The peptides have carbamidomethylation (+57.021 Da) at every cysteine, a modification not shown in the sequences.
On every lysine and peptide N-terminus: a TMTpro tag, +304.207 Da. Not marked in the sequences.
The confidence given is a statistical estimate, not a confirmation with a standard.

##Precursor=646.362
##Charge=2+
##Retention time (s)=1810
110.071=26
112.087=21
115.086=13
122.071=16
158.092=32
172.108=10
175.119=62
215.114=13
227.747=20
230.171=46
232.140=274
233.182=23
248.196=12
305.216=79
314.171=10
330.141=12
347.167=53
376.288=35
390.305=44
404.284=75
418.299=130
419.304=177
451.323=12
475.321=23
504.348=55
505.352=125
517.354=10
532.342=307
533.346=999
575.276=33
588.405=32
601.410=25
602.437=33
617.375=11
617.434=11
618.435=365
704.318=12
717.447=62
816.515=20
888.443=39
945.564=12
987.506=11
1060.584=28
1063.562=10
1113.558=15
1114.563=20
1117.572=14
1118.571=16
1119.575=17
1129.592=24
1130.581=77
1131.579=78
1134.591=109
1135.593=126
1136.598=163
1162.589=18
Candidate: VALEVEDGR [99%]
Modifications: only the fixed ones | Elemental formula: C49[13C]7H95N13[15N]2O19 | Measured neutral mass: 1290.709 Da | Order not fixed by the main ion series: none
Explained peaks: 175.119 -> y(1) | 232.140 -> y(2) | 347.167 -> y(3) | 575.276 -> y(5) | 704.318 -> y(6) | 888.443 -> y(8) | 404.284 -> b(1) | 475.321 -> b(2) | 588.405 -> b(3) | 717.447 -> b(4) | 816.515 -> b(5) | 945.564 -> b(6) | 1060.584 -> b(7) | 158.092 -> y(1)-NH3 | 215.114 -> y(2)-NH3 | 330.141 -> y(3)-NH3 | 376.288 -> a(1) | 112.087 -> imm(R-NH3) | 305.216 -> whole tag

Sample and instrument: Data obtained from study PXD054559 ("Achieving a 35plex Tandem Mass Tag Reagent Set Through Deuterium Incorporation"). Source species: Homo sapiens. Recorded for this sample: material: cells. The digest was prepared with trypsin. Note that fragmentation was by HCD.